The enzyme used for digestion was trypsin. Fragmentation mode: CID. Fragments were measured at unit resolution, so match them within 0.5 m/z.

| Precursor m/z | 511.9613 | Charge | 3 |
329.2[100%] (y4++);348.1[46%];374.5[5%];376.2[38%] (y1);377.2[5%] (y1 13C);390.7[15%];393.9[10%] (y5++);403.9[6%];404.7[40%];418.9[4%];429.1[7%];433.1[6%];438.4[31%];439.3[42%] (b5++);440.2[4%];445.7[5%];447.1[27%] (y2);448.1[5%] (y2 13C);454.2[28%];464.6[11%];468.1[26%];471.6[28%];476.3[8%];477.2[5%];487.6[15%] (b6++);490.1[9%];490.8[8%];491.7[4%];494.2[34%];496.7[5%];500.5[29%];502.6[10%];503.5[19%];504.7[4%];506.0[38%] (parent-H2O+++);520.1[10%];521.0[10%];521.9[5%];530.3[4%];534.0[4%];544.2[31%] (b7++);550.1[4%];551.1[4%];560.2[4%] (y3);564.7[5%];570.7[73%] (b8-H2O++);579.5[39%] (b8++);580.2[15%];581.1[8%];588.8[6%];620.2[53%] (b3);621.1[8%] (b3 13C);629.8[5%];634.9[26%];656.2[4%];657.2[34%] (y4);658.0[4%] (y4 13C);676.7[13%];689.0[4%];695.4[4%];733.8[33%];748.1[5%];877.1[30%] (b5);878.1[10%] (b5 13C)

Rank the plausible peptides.
[+229.1629]-NFEQEPLAK[+229.1629] [99%]

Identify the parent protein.
Netrin receptor UNC5A (Unc5a, Q8K1S4), residues 150 to 158.

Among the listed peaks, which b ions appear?
b3, b5, b6, b7 and b8.

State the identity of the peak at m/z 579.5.
The annotation at m/z 579.5 is b8++, which stands for the first 8 residues (NFEQEPLA), charge 2+.